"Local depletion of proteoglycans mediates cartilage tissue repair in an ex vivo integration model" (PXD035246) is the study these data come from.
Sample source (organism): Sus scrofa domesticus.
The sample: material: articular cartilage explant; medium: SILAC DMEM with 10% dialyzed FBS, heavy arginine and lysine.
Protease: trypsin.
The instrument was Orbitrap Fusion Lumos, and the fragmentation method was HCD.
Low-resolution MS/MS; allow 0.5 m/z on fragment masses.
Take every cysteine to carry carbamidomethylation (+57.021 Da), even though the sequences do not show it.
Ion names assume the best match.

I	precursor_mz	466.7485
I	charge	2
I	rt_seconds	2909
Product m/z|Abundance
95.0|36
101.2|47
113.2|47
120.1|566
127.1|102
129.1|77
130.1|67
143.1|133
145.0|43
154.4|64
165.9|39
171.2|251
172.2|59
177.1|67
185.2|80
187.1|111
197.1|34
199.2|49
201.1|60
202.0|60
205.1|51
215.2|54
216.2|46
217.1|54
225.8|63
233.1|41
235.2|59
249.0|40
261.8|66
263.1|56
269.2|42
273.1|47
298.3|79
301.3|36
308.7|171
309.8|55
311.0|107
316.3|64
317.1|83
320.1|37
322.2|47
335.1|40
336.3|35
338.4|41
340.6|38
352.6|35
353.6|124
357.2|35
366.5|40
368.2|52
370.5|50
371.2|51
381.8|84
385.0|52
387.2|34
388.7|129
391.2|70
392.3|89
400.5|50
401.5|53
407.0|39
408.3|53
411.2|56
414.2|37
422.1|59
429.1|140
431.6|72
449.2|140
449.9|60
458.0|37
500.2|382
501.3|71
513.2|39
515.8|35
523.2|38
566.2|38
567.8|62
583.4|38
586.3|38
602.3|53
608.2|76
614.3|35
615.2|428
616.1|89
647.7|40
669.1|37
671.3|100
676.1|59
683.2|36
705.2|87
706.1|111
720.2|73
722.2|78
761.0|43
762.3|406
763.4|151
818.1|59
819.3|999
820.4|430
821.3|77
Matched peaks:
m/z 185.2: y1+ +R(+10.01)
m/z 429.1: y3+ +IM
m/z 500.2: y4+ +A
m/z 615.2: y5+ +D
m/z 762.3: y6+ +F
m/z 381.8: y6++
m/z 819.3: y7+ +G
m/z 171.2: b2+ +IG
m/z 143.1: a2+
m/z 120.1: Imm-F
m/z 501.3: y4+ 13C
m/z 616.1: y5+ 13C
m/z 763.4: y6+ 13C
m/z 820.4: y7+ 13C
Candidate sequences:
- IGFDAIMR(+10.01), confident
Modified residues: a heavy SILAC label on R8 | Molecular formula: C35[13C]6H67N7[15N]4O11S | Observed mass: 931.482 Da | Residues whose order the peaks leave open: I6-M7